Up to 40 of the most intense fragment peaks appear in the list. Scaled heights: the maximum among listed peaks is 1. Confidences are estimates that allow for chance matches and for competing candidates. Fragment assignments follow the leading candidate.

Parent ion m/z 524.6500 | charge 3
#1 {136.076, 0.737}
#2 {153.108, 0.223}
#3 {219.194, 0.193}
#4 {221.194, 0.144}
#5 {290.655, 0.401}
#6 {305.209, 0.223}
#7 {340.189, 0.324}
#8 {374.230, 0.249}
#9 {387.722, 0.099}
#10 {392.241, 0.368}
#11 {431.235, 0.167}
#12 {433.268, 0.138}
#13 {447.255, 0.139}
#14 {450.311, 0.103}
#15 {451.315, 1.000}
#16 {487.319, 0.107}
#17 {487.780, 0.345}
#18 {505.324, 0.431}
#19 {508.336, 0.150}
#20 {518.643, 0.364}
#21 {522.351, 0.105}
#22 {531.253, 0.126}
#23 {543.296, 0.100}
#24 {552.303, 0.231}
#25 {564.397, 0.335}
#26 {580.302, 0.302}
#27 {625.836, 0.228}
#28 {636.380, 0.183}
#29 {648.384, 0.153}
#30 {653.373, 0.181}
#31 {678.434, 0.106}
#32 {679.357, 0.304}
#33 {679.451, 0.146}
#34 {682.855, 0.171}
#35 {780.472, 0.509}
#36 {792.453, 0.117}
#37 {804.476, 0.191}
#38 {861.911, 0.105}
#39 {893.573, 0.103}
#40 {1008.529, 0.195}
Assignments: {"y(1)": 451.315, "y(4)": 780.472, "precursor-H2O³⁺": 518.643, "y(2)": 564.397, "b(2)": 580.302, "a(2)": 552.303, "whole tag": 305.209, "b(6)": 1008.529, "b(1)": 433.268, "b(4)": 792.453}
Candidates, best first:
1) (itraq8)-QM(ox)VLTDLK(itraq8) [99%]
Elemental formula: C55[13C]14H122N16[15N]2O20S
Monoisotopic mass: 1570.9214 Da
Mass error: +4.3 ppm
Bond coverage: 5 of 7
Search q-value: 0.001
Protein's organism: Phaeodactylum tricornutum
Neutral mass: 1570.928 Da
Residues whose order the peaks leave open: V3-L4, T5-D6

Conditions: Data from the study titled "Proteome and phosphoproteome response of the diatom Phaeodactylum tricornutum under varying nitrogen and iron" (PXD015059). The sample was obtained from Phaeodactylum tricornutum. Recorded for this sample: material: cells. Digested with trypsin. The spectra were recorded on LTQ Orbitrap Velos.